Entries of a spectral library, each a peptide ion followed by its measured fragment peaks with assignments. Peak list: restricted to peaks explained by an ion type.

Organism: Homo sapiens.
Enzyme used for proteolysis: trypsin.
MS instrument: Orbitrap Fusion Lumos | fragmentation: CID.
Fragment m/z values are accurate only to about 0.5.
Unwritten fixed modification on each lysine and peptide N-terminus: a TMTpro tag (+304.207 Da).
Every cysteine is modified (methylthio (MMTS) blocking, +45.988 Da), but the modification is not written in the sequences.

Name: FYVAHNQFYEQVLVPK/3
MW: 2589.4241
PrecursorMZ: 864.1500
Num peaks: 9
451.33 8 y1
548.37 79 y2
549.32 9 y2 13C
615.23 4 b2
760.53 10 y4
903.48 9 y12++
916.12 43 b12++
972.54 56 b13++
1022.24 100 b14++
Chance of being right: 0.99

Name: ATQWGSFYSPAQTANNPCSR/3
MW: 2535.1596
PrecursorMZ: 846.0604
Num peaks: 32
459.30 25 b2-H2O
508.21 85 y4
518.88 15 y9++
593.86 21 y11-H2O++
602.87 74 y11++
605.34 24 b3
622.27 49 y5
646.36 68 y12++
727.86 35 y13++
736.30 39 y6
750.89 28 b11++
791.41 49 b4
792.58 16 b4 13C
801.51 17 y14++
807.33 53 y7
808.46 18 y7 13C
865.56 47 b13++
908.34 51 y8
909.29 17 y8 13C
917.45 36 b6-H2O
935.54 26 b6
1015.12 100 b16++
1036.29 19 y9
1082.50 48 b7
1204.49 98 y11
1205.46 40 y11 13C
1245.55 67 b8
1246.55 33 b8 13C
1291.48 55 y12
1292.44 30 y12 13C
1332.61 69 b9
1333.59 32 b9 13C
Chance of being right: 0.99

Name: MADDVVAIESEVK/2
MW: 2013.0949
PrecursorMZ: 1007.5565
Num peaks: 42
436.25 13 b1
451.34 50 y1
452.25 5 y1 13C
507.31 10 b2
550.34 34 y2
622.30 40 b3
679.34 11 y3
737.31 76 b4
738.24 13 b4 13C
766.42 49 y4
767.42 5 y4 13C
836.40 53 b5
837.31 15 b5 13C
895.46 70 y5
896.48 7 y5 13C
935.44 100 b6
936.45 19 b6 13C
998.60 27 precursor-H2O++
1079.59 80 y7
1080.67 17 y7 13C
1091.63 5 a8
1119.54 70 b8
1120.58 17 b8 13C
1178.66 29 y8
1179.60 8 y8 13C
1248.62 38 b9
1249.50 10 b9 13C
1277.75 43 y9
1278.72 12 y9 13C
1335.56 7 b10
1392.70 44 y10
1393.77 14 y10 13C
1446.71 15 b11-H2O
1447.80 5 b11-H2O 13C
1464.64 18 b11
1465.68 8 b11 13C
1507.72 9 y11
1508.78 6 y11 13C
1563.71 48 b12
1564.70 16 b12 13C
1578.87 12 y12
1579.73 8 y12 13C
Chance of being right: 0.99

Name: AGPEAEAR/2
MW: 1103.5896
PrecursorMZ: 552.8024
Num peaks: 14
175.07 8 y1
229.20 6 y2-NH3
246.14 77 y2
348.27 5 a1
376.29 20 b1
433.36 8 b2
446.25 25 y4
543.83 20 precursor-H2O++
659.41 42 b4
660.39 2 b4 13C
729.34 15 y7
859.41 100 b6
860.39 15 b6 13C
930.50 11 b7
Chance of being right: 0.99

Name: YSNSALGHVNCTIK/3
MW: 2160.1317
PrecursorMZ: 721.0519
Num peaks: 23
451.28 73 y1
452.25 8 y1 13C
547.33 11 y2-NH3
564.38 29 y2
567.75 64 b8++
582.98 20 y7++
617.48 74 b9++
665.46 26 y3
666.37 11 y3 13C
668.17 8 y9++
674.54 38 b10++
694.40 7 y10-H2O++
715.40 41 precursor-H2O+++
814.35 19 y4
856.17 21 b13++
911.43 8 y5-NH3
928.43 100 y5
929.42 41 y5 13C
940.55 21 b6
997.53 38 b7
998.43 13 b7 13C
1027.54 31 y6
1028.54 14 y6 13C
Chance of being right: 0.99